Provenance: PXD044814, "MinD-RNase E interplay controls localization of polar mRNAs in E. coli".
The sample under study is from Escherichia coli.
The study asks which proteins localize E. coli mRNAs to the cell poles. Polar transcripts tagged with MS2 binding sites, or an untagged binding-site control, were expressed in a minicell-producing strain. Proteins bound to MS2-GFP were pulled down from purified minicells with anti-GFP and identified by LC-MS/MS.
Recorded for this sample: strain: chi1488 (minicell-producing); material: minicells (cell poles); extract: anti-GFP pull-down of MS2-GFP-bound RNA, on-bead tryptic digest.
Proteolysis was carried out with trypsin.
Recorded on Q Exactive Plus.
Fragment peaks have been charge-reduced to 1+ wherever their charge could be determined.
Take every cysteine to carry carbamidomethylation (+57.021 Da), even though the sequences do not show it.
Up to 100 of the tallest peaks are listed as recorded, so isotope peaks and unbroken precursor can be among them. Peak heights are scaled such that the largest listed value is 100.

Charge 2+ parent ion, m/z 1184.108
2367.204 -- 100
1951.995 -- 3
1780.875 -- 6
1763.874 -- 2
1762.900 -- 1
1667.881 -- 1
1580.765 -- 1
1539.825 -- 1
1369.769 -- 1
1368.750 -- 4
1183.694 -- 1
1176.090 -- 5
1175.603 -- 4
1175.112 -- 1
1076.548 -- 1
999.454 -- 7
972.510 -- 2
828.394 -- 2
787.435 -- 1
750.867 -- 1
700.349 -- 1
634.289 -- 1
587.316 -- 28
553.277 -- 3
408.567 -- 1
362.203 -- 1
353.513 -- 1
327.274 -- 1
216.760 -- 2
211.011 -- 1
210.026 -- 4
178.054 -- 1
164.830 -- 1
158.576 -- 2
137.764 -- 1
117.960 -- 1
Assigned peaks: [(362.203, "y4"), (553.277, "b5"), (587.316, "y6"), (700.349, "b6"), (787.435, "y8"), (828.394, "b7"), (972.510, "y10"), (999.454, "b9"), (1076.548, "y21²⁺"), (1175.112, "prec-H2O²⁺"), (1175.603, "prec-NH3²⁺"), (1368.750, "y14"), (1539.825, "y16"), (1580.765, "b15"), (1667.881, "y17"), (1762.900, "b17-H2O"), (1763.874, "b17-NH3"), (1780.875, "b17"), (1951.995, "y19"), (2367.204, "prec")]
Hits:
* SQTVHFQGNPVTVANSIPQAGSK - 90%
Modified residues: none
Formula: C102H163N31O34
Matched intensity: 89%
Bonds covered: 10 of 22
Species: Escherichia coli
Stretches of unproven order: S1-Q2, T3-V4, G8-N9, P10-V13, A14-N15, S16-I17, P18-Q19, A20-K23